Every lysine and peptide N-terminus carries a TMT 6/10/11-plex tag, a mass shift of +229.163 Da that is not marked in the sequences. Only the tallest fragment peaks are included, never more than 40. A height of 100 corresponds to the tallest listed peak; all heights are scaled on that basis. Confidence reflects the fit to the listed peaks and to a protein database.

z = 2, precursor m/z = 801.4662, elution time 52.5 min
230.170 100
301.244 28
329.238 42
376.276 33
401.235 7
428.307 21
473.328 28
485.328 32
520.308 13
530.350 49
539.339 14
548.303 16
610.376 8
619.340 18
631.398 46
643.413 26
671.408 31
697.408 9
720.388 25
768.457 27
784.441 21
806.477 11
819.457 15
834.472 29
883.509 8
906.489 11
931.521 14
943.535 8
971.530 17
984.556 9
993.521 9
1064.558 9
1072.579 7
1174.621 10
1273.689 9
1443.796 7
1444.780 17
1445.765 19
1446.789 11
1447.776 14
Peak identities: 376.28 is y1 +K, 473.33 is y2 +P, 530.35 is y3 +G, 631.40 is y4 +T, 768.46 is y5 +H, 931.52 is y6 +Y, 1174.62 is y8 +GW, 1273.69 is y9 +V, 329.24 is b1 +V, 428.31 is b2 +V, 485.33 is b3 +G, 671.41 is b4 +W, 834.47 is b5 +Y, 971.53 is b6 +H, 1072.58 is b7 +T, 301.24 is a1, 643.41 is a4, 806.48 is a5, 943.54 is a6, 230.17 is tag ion
Top candidate: VVGWYHTGPK [secure]
Modifications: only the fixed ones | Formula: C71[13C]8H118N16[15N]2O17 | Mass error: +2.9 ppm | Share of listed intensity explained: 68% | Backbone bonds with an ion: 9 of 9 | Protein: 26S proteasome non-ATPase regulatory subunit 7 (Rpn8, P26270) | Residues: 94-103 | Species: Drosophila melanogaster | Precursor neutral mass: 1600.918 Da | Residues whose order the peaks leave open: none
Likely co-fragmented peptide: GGGFATVSSAYK (2+), giving 401.24 is b3, 539.34 is y2, 548.30 is b4, 610.38 is y3, 619.34 is b5, 697.41 is y4, 720.39 is b6, 784.44 is y5, 819.46 is b7, 883.51 is y6, 906.49 is b8, 984.56 is y7, 993.52 is b9, 1064.56 is b10

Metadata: Taxon: Drosophila melanogaster. Peptides were produced with trypsin as the protease. For these measurements the instrument was Orbitrap Fusion and fragmentation was done by HCD.